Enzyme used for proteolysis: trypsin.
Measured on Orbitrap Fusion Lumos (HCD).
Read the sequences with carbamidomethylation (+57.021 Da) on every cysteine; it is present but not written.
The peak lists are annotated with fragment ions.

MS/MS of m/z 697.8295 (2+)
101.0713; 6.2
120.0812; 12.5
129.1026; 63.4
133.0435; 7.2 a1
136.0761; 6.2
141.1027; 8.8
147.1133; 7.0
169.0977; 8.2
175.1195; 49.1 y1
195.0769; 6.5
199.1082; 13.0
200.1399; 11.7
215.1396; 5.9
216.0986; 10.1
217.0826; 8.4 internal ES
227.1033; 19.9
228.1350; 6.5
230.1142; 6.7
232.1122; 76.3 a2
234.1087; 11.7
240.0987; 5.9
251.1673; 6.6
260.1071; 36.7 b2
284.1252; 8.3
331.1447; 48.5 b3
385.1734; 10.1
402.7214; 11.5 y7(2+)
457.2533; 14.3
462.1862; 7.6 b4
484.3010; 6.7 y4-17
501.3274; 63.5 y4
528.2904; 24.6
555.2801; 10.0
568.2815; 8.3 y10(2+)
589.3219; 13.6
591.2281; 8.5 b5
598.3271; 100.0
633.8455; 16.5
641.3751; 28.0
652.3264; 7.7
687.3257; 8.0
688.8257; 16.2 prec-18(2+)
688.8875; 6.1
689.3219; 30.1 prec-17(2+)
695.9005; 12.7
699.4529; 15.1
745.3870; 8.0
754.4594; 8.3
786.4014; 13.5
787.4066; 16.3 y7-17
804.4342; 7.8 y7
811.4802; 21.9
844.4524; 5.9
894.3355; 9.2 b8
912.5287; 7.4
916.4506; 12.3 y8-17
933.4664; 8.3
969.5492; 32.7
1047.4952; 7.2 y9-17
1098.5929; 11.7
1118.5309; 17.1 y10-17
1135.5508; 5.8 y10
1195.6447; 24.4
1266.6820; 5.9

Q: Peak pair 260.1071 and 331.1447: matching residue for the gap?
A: Gap: 71.0376 | Match: alanine (A) | Residue mass: 71.0371

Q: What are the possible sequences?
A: CVAMESTDGLRR
Conf.: near certain
Probably co-isolated: KAPEGTGIIAGGPAR, 2+, precursor 697.89. Ions: b2 (200.1399), y5 (457.2533), y6 (528.2904), y7 (641.3751), y8 (754.4594), y9 (811.4802), y10 (912.5287), y11 (969.5492), y12 (1098.5929), y13 (1195.6447), y14 (1266.6820)